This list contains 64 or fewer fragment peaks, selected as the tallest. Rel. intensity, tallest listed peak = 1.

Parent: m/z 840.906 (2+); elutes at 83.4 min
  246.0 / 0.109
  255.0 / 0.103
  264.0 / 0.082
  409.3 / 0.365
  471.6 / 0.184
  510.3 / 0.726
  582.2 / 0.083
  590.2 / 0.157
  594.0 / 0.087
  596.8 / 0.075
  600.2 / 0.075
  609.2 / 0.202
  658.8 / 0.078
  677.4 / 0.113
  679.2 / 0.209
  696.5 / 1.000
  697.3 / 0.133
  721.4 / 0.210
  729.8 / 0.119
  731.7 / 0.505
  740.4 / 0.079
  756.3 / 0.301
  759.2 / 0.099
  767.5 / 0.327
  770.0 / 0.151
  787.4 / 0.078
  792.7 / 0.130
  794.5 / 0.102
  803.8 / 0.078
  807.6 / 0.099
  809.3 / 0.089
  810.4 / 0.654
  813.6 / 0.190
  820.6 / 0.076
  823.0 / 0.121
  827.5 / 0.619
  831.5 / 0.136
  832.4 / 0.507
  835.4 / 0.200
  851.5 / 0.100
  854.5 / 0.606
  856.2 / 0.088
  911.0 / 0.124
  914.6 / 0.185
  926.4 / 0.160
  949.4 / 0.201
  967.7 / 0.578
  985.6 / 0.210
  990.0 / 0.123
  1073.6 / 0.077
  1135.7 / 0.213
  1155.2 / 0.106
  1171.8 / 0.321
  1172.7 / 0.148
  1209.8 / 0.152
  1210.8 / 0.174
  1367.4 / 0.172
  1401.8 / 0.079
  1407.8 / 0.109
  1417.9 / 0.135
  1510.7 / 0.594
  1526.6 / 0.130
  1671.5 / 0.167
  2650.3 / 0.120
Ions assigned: y2+ +AR at 246.0, y3+ +Y at 409.3, y4+ +T at 510.3, y5+ +V at 609.2, y6+ +S at 696.5, y7+ +A at 767.5, y8+ +S at 854.5, y9+ +I at 967.7, y11+ +QN at 1209.8, y14+ +ADD at 1510.7, y14++ at 756.3, b6+ at 600.2, b8+ +NI at 827.5, b9+ +S at 914.6, b10+ +A at 985.6, b12+ +SV at 1171.8, y9-H2O+ at 949.4, b6-H2O+ at 582.2, b8-H2O+ at 809.3, b8-NH3+ at 810.4, b14-H2O+ at 1417.9, a14+ at 1407.8, b12+ iso1 at 1172.7
Sequence: GIADDQNISASVTYAR
Certainty: 99%
Modifications: none
Molecular formula: C70H113N21O27
Intensity explained: 57%
Backbone bonds with an ion: 11 of 15
From protein: Bacterial repeat domain-containing protein (dnm_093410, A0A975GTL6)
Protein's organism: Desulfonema magnum

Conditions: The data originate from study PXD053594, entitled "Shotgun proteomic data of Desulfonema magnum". Sample: Desulfonema magnum str. Montpellier. Sample details: material: cells; medium: fumarate; extract: whole-cell lysate, in-solution tryptic digest (shotgun). Protein digestion was performed with trypsin. MS instrument: Bruker Daltonics amaZon series. Fragment m/z values are accurate only to about 0.5.